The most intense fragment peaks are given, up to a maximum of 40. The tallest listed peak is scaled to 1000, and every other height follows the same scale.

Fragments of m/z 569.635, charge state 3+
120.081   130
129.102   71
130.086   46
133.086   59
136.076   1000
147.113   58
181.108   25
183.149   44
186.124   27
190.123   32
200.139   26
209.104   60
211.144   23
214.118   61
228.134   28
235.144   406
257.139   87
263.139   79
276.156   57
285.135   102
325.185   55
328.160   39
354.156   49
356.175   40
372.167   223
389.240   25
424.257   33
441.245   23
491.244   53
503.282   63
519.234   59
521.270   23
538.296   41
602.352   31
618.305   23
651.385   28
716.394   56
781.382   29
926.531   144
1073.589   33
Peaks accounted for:
147.113: y1
276.156: y2
389.240: y3
503.282: y4
602.352: y5
716.394: y6
926.531: y8
263.139: b2
129.102: y1-H2O
130.086: y1-NH3
235.144: a2
181.108: internal-AH-CO
183.149: internal-PI-CO
186.124: internal-NV-CO
200.139: internal-IN-CO
209.104: internal-AH
211.144: internal-PI
214.118: internal-NV
228.134: internal-IN
257.139: internal-HF-CO
285.135: internal-HF
325.185: internal-PIN
328.160: internal-NVN
356.175: internal-AHF
372.167: internal-YAH
424.257: internal-PINV
441.245: internal-INVN
519.234: internal-YAHF
538.296: internal-PINVN
651.385: internal-PINVNI
120.081: imm(F)
136.076: imm(Y)
Best match: YVYAHFPINVNIEK
P(correct): 99%
Modified residues: none
Formula: C82H119N19O21
Calculated mass: 1705.8828 Da
Matched intensity: 91%
Backbone bonds with an ion: 8 of 13
From protein: 60S ribosomal protein L9B (RPL9B, A0A229WPU6)
Position in protein: 157-170
Residues the ladder does not order: Y1-V2, Y3-F6, P7-I8

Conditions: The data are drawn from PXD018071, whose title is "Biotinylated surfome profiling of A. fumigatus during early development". The sample comes from Aspergillus fumigatus CEA10. Proteolysis: trypsin. The experiment used Q Exactive HF as its mass spectrometer.